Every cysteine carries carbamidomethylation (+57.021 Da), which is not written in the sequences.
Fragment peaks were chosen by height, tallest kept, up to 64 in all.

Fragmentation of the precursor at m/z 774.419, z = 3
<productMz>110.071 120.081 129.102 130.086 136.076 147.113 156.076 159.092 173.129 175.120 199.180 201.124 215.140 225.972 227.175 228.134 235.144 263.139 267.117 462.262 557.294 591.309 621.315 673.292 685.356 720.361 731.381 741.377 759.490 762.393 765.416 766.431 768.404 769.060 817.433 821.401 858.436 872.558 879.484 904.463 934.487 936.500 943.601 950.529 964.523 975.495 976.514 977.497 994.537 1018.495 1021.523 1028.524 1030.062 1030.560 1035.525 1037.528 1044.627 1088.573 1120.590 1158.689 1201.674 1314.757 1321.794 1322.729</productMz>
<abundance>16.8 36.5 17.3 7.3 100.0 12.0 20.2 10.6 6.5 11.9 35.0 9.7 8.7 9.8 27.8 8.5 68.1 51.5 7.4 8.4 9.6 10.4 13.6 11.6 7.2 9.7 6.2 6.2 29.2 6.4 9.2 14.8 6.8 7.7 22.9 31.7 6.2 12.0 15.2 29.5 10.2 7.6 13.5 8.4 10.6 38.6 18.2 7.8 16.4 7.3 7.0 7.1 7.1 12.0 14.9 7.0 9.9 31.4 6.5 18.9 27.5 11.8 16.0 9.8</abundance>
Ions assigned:
imm. H 110.071
imm. Y 136.076
y1 156.076
int(IL-CO) 199.180
int(LT) 215.140
int(IL) 227.175
int(VQ) 228.134
a2 235.144
b2 263.139
y6 621.315
p-H2O(3+) 768.404
y8 817.433
y17(2+) 879.484
y9 904.463
y19(2+) 964.523
y10 975.495
y20-NH3(2+) 1021.523
y20(2+) 1030.062
y20(2+) isotope 1030.560
y11 1088.573
b10 1120.590
y12 1201.674
y13 1314.757
Top hit: VYMGLTDVQILLASPVHAASVH
Confidence: 99%
Mods: none
Elemental formula: C105H169N27O30S
Calculated monoisotopic mass: 2320.2249 Da
Bonds covered: 11 of 21
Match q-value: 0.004
Cleavage: one end was not made by the enzyme

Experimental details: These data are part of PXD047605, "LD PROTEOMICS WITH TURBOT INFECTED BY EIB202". This sample is of Scophthalmus maximus origin. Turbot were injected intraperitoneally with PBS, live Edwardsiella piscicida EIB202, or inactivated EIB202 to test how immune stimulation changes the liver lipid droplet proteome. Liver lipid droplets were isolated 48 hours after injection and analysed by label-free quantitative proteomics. Conditions of this sample: material: liver lipid droplets; time: 48 hours post-injection; treatment: PBS injection (control). The digest was prepared with trypsin. Spectra were acquired by HCD fragmentation; the instrument was Q Exactive HF.